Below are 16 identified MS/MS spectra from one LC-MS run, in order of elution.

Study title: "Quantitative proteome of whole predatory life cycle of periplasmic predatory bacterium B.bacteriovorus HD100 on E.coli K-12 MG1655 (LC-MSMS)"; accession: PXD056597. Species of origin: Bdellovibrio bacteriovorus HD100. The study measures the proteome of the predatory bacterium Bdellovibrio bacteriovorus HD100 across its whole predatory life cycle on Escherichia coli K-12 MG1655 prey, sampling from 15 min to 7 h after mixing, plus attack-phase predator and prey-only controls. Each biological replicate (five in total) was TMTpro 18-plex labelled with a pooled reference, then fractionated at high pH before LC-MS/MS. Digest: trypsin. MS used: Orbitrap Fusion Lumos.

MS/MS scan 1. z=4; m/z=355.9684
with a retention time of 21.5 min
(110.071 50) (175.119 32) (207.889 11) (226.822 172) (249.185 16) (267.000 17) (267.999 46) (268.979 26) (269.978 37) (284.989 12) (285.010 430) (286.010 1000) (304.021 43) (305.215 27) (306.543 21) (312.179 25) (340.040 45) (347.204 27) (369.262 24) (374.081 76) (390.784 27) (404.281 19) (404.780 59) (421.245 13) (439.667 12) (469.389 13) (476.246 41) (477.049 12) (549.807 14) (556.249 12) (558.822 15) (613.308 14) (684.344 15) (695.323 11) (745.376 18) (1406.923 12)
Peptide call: [+304.2071]-K[+304.2071]AHEATR (confidence 0.90)
Explained peaks: 110.071: H immonium, 175.119: y1, 305.215: cleaved tag, 347.204: y3, 369.262: b1(2+), 404.780: b2(2+), 476.246: y4, 613.308: y5, 684.344: y6

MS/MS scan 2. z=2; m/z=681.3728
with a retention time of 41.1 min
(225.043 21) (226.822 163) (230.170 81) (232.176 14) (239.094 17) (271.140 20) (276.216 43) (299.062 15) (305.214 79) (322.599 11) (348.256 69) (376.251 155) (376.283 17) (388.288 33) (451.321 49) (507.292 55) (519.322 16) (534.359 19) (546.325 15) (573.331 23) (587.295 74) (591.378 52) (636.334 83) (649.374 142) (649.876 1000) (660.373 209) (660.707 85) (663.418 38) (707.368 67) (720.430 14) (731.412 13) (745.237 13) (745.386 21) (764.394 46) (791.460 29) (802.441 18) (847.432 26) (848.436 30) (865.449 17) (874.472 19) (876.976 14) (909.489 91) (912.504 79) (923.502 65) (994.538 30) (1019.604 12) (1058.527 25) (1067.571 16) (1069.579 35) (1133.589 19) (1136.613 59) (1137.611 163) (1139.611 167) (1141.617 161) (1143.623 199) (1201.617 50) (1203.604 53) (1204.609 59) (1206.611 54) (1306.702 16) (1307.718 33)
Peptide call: [+304.2071]-AMEAGM[+15.9949]K[+304.2071] (confidence 0.90)
Explained peaks: 305.214: cleaved tag, 348.256: a1, 376.251: b1, 451.321: y1, 507.292: b2, 534.359: y2-CH4SO, 591.378: y3-CH4SO, 636.334: b3, 649.374: precursor-CH4SO(2+), 707.368: b4, 764.394: b5, 791.460: y5-CH4SO, 847.432: b6-CH4SO

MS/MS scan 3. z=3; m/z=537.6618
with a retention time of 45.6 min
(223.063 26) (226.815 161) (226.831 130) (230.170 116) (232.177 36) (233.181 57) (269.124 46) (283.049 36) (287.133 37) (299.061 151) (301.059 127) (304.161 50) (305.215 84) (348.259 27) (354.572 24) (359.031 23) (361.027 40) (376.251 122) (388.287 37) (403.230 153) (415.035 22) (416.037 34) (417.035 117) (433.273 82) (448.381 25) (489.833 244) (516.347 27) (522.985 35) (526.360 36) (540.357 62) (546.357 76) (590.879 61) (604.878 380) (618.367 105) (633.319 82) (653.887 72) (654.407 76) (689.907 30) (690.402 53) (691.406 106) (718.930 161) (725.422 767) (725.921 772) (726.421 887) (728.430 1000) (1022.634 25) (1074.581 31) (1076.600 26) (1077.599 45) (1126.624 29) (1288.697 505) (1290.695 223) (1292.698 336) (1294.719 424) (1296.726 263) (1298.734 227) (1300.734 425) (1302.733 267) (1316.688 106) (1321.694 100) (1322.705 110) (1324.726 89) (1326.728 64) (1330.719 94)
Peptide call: [+304.2071]-AGLK[+304.2071]TEVER (confidence 0.99)
Explained peaks: 287.133: y2-NH3, 304.161: y2, 305.215: cleaved tag, 348.259: a1, 376.251: b1, 403.230: y3, 433.273: b2, 489.833: b4(2+), 540.357: b5(2+), 546.357: b3, 604.878: b6(2+), 618.367: y8(2+), 633.319: y5, 654.407: b7(2+), 718.930: b8(2+)

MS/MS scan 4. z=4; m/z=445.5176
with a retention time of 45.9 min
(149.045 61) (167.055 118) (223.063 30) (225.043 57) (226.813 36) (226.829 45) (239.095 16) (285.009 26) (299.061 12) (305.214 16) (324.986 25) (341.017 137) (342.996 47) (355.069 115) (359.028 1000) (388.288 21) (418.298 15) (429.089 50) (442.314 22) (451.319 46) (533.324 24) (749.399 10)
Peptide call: [+304.2071]-LDTDM[+15.9949]K[+304.2071]K[+304.2071] (confidence 0.90)
Explained peaks: 305.214: cleaved tag, 418.298: b1, 442.314: y2(2+), 451.319: y1, 533.324: b2, 749.399: b4

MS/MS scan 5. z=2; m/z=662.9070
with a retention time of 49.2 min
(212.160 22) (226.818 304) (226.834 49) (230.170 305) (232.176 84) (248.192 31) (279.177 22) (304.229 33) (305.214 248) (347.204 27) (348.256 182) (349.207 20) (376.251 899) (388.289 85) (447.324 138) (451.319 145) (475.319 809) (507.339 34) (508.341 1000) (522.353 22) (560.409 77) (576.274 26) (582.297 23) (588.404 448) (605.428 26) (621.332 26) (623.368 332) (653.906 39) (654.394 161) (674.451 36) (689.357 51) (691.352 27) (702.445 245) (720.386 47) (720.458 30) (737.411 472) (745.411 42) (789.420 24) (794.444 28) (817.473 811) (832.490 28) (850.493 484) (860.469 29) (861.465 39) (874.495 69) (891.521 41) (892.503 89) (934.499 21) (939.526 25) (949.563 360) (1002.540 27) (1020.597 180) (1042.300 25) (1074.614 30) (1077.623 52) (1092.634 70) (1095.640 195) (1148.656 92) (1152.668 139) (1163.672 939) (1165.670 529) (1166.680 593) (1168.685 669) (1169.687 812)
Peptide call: [+304.2071]-AVLNDGK[+304.2071] (confidence 0.99)
Explained peaks: 305.214: cleaved tag, 348.256: a1, 376.251: b1, 447.324: a2, 451.319: y1, 475.319: b2, 508.341: y2, 560.409: a3, 588.404: b3, 623.368: y3, 653.906: precursor-H2O(2+), 654.394: precursor-NH3(2+), 674.451: a4, 702.445: b4, 720.386: y4-NH3, 737.411: y4, 817.473: b5, 832.490: y5-H2O, 850.493: y5, 874.495: b6, 949.563: y6

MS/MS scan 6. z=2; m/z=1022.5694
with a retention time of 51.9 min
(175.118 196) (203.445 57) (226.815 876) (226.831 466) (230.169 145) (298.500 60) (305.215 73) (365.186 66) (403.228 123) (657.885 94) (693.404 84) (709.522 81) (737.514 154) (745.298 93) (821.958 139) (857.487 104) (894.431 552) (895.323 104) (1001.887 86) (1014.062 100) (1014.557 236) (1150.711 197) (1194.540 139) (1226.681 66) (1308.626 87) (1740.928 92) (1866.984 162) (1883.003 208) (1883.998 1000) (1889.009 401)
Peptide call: [+304.2071]-K[+304.2071]LNADYAQEVER (confidence 0.90)
Explained peaks: 175.118: y1, 305.215: cleaved tag, 403.228: y3, 709.522: a1, 737.514: b1, 894.431: y7, 1014.062: precursor-NH3(2+), 1014.557: precursor-NH3(2+)+i, 1150.711: b5, 1194.540: y10

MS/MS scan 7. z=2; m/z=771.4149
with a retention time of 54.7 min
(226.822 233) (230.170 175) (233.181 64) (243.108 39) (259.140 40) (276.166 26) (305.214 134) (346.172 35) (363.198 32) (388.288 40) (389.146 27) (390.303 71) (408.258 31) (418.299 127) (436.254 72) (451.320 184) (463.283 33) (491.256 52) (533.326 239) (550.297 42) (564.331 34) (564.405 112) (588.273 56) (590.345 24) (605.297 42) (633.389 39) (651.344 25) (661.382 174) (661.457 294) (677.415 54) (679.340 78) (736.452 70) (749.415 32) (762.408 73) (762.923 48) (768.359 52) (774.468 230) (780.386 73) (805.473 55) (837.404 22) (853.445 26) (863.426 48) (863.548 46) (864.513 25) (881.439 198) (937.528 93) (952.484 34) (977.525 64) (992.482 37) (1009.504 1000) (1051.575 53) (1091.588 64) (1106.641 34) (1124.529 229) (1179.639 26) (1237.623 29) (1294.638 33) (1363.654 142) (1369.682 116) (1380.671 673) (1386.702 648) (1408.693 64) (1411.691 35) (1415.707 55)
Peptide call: [+304.2071]-LDGALYNQSTR (confidence 0.99)
Explained peaks: 243.108: int(NQ), 259.140: y2-NH3, 276.166: y2, 305.214: cleaved tag, 346.172: y3-NH3, 363.198: y3, 390.303: a1, 418.299: b1, 491.256: y4, 533.326: b2, 588.273: y5-NH3, 590.345: b3, 605.297: y5, 633.389: a4, 661.382: b4, 762.408: precursor-H2O(2+), 768.359: y6, 774.468: b5, 863.426: y7-H2O, 881.439: y7, 937.528: b6, 952.484: y8, 992.482: y9-NH3, 1009.504: y9, 1051.575: b7, 1124.529: y10, 1179.639: b8
Further peaks fit a co-eluting peptide: [+304.2071]-GTTLQGDLK[+304.2071] [z=2] - 451.320: y1, 463.283: b2, 564.331: b3, 564.405: y2, 677.415: b4, 736.452: y4, 805.473: b5, 864.513: y5, 977.525: b7

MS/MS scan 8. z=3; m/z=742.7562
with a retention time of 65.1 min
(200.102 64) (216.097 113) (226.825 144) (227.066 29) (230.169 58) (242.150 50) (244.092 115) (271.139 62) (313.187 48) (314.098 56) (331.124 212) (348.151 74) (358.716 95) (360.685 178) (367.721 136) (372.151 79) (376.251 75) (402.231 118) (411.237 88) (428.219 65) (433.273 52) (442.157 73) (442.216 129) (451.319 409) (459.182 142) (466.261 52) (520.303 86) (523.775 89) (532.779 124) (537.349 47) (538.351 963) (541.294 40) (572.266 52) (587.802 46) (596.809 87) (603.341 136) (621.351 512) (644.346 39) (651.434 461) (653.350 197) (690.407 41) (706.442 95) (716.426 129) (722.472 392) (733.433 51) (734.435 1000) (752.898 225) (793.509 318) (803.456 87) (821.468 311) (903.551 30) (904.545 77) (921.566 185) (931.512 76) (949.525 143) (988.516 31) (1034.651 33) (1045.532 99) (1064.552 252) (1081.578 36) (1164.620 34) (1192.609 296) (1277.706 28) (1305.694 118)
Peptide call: [+304.2071]-AGSTISQDQIQAAISK[+304.2071] (confidence 0.99)
Explained peaks: 200.102: int(QA), 216.097: int(SQ), 242.150: int(QI), 244.092: int(QD), 271.139: int(QAA), 313.187: int(IQA), 331.124: int(SQD), 372.151: int(QDQ), 376.251: b1, 433.273: b2, 451.319: y1, 459.182: int(SQDQ), 520.303: b3, 538.351: y2, 603.341: b4-H2O, 621.351: b4, 651.434: y3, 706.442: a5, 716.426: b5-H2O, 722.472: y4, 734.435: b5, 793.509: y5, 803.456: y12(2+), 821.468: b6, 903.551: y6-H2O, 904.545: y6-NH3, 921.566: y6, 931.512: b7-H2O, 949.525: b7, 1034.651: y7, 1064.552: b8, 1164.620: a9, 1192.609: b9, 1277.706: a10, 1305.694: b10

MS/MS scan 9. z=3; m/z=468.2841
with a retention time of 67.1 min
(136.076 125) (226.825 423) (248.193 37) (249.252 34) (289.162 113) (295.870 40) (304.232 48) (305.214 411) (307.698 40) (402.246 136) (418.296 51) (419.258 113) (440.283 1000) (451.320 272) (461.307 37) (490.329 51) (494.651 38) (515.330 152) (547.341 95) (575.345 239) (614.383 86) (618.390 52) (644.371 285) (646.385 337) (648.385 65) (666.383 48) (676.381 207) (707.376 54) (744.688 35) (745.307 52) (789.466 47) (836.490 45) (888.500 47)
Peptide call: [+304.2071]-NVGAIEIIGGR (confidence 0.99)
Explained peaks: 289.162: y3, 305.214: cleaved tag, 402.246: y4, 419.258: b1, 490.329: a2, 515.330: y5, 575.345: b3, 618.390: a4, 644.371: y6, 646.385: b4

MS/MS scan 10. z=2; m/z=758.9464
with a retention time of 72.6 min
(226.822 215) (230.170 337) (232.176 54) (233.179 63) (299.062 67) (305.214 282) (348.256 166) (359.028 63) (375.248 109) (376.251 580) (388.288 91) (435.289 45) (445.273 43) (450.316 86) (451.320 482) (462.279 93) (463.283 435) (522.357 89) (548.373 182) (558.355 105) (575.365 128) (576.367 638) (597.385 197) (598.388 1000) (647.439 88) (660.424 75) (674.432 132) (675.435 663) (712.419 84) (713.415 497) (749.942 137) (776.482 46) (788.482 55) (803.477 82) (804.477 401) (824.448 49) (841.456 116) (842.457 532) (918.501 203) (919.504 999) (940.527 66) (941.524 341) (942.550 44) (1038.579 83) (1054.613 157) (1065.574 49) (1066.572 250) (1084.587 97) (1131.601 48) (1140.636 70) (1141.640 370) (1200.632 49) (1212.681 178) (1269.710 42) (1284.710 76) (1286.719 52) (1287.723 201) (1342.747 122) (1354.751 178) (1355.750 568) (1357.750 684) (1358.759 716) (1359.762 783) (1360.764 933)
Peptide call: [+304.2071]-ASLVEDFK[+304.2071] (confidence 0.99)
Explained peaks: 305.214: cleaved tag, 348.256: a1, 376.251: b1, 435.289: a2, 445.273: b2-H2O, 451.320: y1, 463.283: b2, 548.373: a3, 558.355: b3-H2O, 576.367: b3, 598.388: y2, 647.439: a4, 675.435: b4, 713.415: y3, 749.942: precursor-H2O(2+), 776.482: a5, 804.477: b5, 824.448: y4-H2O, 842.457: y4, 919.504: b6, 941.524: y5, 1038.579: a7, 1054.613: y6, 1066.572: b7, 1141.640: y7

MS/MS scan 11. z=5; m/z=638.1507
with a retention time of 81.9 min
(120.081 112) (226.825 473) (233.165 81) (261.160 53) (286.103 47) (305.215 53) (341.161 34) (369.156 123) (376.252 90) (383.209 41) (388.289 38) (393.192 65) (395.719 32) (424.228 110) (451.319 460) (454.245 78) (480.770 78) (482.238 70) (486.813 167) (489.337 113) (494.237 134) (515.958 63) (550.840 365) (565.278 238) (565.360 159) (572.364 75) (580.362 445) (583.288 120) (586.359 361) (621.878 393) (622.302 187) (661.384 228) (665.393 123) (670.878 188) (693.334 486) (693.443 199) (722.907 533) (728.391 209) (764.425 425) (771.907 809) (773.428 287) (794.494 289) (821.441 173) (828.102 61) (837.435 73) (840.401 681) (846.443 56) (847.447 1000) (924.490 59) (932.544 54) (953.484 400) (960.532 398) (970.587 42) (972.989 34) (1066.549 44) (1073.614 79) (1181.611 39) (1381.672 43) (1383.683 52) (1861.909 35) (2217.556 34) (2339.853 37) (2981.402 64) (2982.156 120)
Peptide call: [+304.2071]-LRELGVQAASDTVSDTEREFLNK[+304.2071] (confidence 0.99)
Explained peaks: 120.081: F immonium, 305.215: cleaved tag, 451.319: y1, 486.813: b6(2+), 550.840: b7(2+), 565.360: y2, 586.359: b8(2+), 621.878: b9(2+), 665.393: b10(2+), 670.878: y8(2+), 722.907: b11(2+), 728.391: y9(2+), 764.425: b12-H2O(2+), 771.907: y10(2+), 773.428: b12(2+), 821.441: y11(2+), 972.989: y14(2+), 1181.611: b19(2+)

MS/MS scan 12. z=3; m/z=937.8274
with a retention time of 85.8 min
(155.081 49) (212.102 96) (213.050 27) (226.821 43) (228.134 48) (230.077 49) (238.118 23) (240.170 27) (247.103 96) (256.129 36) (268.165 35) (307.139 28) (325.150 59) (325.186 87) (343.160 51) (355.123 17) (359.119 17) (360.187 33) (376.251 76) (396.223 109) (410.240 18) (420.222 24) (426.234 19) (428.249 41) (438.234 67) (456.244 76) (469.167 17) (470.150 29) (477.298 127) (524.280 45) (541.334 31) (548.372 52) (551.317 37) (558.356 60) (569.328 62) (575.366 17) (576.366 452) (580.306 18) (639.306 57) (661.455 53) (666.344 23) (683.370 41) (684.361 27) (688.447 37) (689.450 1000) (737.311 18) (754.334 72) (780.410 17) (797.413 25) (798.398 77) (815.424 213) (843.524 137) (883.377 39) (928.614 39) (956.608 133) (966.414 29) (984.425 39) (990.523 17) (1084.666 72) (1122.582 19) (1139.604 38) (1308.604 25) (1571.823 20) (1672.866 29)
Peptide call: [+304.2071]-ATVLPGLQQDDETPNLPGTSLLNN (confidence 0.99)
Explained peaks: 155.081: int(PG), 212.102: int(PN), 228.134: int(NL), 230.077: y2-NH3, 238.118: int(PGT-H2O), 247.103: y2, 256.129: int(PGT), 268.165: int(LPG), 325.186: int(PNL), 343.160: y3-NH3, 359.119: int(QDD), 360.187: y3, 376.251: b1, 396.223: int(PGLQ), 426.234: int(TPNL), 428.249: int(SLLN), 456.244: y4-NH3, 477.298: b2, 524.280: int(PGLQQ), 548.372: a3, 558.356: b3-H2O, 569.328: int(PGTSLL), 576.366: b3, 580.306: int(PNLPGT), 639.306: int(PGLQQD), 661.455: a4, 689.450: b4, 797.413: y8-H2O, 798.398: y8-NH3, 815.424: y8, 843.524: b6, 928.614: a7, 956.608: b7, 1084.666: b8, 1122.582: y11-NH3, 1139.604: y11, 1571.823: b12, 1672.866: b13

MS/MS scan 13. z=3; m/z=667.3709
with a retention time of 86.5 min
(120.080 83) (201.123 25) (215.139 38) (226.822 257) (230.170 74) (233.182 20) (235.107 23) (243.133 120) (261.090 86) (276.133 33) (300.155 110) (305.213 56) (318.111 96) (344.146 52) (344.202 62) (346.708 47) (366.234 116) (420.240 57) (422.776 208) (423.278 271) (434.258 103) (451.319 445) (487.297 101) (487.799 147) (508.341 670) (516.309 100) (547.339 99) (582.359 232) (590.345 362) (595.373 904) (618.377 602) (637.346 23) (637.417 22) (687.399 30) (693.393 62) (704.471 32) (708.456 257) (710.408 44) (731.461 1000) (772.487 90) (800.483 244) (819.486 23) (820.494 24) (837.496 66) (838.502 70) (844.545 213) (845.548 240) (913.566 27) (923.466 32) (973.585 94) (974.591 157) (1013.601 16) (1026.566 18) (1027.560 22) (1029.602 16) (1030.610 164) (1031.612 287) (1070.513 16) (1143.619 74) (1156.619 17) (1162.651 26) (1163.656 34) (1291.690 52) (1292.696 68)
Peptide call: [+304.2071]-DLGPIIDDFQMK[+304.2071] (confidence 0.99)
Explained peaks: 120.080: F immonium, 305.213: cleaved tag, 420.240: b1, 451.319: y1, 582.359: y2, 590.345: b3, 687.399: b4, 693.393: y3-NH3, 772.487: a5, 800.483: b5, 913.566: b6, 1070.513: y6-NH3, 1143.619: b8
Further peaks fit a co-eluting peptide: [+304.2071]-ELALLEGMEISGK[+304.2071] [z=3] - 508.341: y2, 547.339: b2, 595.373: y3, 618.377: b3, 708.456: y4, 731.461: b4, 837.496: y5, 844.545: b5, 973.585: b6, 1030.610: b7

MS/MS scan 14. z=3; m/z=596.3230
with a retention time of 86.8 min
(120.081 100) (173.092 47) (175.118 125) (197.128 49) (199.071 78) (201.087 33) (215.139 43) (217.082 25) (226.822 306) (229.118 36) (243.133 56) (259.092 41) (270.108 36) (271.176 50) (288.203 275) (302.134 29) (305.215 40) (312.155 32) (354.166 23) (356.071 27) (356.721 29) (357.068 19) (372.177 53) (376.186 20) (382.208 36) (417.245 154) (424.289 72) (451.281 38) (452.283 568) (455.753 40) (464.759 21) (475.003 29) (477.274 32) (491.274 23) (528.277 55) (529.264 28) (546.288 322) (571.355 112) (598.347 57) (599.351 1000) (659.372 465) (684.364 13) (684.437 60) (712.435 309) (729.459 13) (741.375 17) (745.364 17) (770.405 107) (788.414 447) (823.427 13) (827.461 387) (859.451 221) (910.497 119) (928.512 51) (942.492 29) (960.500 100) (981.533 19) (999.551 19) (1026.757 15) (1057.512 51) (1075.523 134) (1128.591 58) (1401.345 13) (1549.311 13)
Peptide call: [+304.2071]-FFIDTAEIEEIR (confidence 0.99)
Explained peaks: 120.081: F immonium, 173.092: int(TA), 175.118: y1, 199.071: int(DT-H2O), 201.087: int(AE), 215.139: int(EI-CO), 217.082: int(DT), 229.118: int(ID), 243.133: int(EI), 259.092: int(EE), 271.176: y2-NH3, 288.203: y2, 302.134: int(TAE), 305.215: cleaved tag, 354.166: int(EIE-H2O), 372.177: int(EIE), 376.186: int(FID), 417.245: y3, 424.289: a1, 452.283: b1, 528.277: y4-H2O, 529.264: y4-NH3, 546.288: y4, 571.355: a2, 599.351: b2, 659.372: y5, 684.437: a3, 712.435: b3, 770.405: y6-H2O, 788.414: y6, 827.461: b4, 859.451: y7, 910.497: b5-H2O, 928.512: b5, 942.492: y8-H2O, 960.500: y8, 981.533: b6-H2O, 999.551: b6, 1057.512: y9-H2O, 1075.523: y9, 1128.591: b7

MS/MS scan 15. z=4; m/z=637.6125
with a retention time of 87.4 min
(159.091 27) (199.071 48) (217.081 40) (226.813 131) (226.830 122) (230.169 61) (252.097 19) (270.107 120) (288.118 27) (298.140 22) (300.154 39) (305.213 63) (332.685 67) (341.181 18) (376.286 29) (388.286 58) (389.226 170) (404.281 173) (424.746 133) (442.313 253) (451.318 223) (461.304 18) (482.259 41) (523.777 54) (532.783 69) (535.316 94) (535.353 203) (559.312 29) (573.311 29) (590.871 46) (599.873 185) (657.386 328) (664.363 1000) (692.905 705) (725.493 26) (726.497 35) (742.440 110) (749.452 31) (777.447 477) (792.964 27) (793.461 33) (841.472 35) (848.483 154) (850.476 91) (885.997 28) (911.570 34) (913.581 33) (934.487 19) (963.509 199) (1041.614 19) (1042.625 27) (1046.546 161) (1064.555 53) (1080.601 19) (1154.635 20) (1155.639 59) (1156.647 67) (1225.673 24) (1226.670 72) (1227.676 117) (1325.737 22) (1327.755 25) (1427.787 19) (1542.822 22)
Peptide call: [+304.2071]-VMEIADTVADEWK[+304.2071]K[+304.2071] (confidence 0.99)
Explained peaks: 159.091: W immonium, 199.071: int(DT-H2O), 217.081: int(DT), 270.107: int(ADT-H2O), 288.118: int(ADT), 300.154: int(IAD), 305.213: cleaved tag, 376.286: a1, 404.281: b1, 442.313: y2(2+), 451.318: y1, 535.316: b2, 535.353: y3(2+), 590.871: y4-H2O(2+), 599.873: y4(2+), 657.386: y5(2+), 664.363: b3, 692.905: y6(2+), 742.440: y7(2+), 749.452: a4, 777.447: b4, 792.964: y8(2+), 793.461: y8(2+)+i, 841.472: y9-H2O(2+), 848.483: b5, 850.476: y9(2+), 885.997: y10(2+), 963.509: b6, 1046.546: b7-H2O, 1064.555: b7

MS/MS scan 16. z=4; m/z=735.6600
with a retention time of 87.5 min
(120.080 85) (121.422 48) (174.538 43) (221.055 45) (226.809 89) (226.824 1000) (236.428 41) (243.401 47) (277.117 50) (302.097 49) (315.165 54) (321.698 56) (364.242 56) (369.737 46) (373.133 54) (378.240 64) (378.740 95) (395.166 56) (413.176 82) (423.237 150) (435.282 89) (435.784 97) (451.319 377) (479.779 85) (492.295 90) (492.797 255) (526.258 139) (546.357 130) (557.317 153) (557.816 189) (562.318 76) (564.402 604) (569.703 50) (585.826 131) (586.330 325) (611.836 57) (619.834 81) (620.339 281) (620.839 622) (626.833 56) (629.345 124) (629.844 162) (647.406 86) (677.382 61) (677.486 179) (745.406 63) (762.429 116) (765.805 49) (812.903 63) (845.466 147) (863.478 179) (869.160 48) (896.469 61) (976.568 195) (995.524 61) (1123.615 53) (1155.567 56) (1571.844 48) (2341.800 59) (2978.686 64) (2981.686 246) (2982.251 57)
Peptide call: [+304.2071]-GAITDTLFEDQEIPNSNLILK[+304.2071] (confidence 0.90)
Explained peaks: 120.080: F immonium, 315.165: int(SNL), 373.133: int(EDQ), 413.176: int(PNSN), 451.319: y1, 526.258: int(PNSNL), 546.357: b3, 564.402: y2, 647.406: b4, 677.486: y3, 762.429: b5, 845.466: b6-H2O, 863.478: b6, 976.568: b7